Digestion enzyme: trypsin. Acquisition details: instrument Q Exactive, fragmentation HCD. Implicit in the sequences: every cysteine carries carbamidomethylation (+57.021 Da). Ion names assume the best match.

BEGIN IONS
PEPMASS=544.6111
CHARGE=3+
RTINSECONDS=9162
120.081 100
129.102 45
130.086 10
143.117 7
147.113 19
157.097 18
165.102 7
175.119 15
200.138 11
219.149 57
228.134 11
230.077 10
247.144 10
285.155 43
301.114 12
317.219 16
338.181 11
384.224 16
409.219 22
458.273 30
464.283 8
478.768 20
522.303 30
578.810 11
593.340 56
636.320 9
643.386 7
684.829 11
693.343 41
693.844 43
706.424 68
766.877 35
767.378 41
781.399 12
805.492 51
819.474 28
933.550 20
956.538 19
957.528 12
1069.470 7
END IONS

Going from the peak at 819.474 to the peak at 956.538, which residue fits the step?
The difference is 137.064, which corresponds to histidine (H), residue mass 137.059.

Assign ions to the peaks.
147.113 → y1
317.219 → y3
464.283 → y4
819.474 → y8
956.538 → y9
478.768 → y9++
578.810 → y11++
636.320 → y12++
693.343 → y13++
766.877 → y14++
247.144 → b2
129.102 → y1-H2O
130.086 → y1-NH3
684.829 → y13-NH3++
219.149 → a2
301.114 → NDA internal
120.081 → imm. F
693.844 → y13++ 13C
767.378 → y14++ 13C

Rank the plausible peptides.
{"VFNDAEHGANLFGLK": "99%"}

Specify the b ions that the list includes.
b2.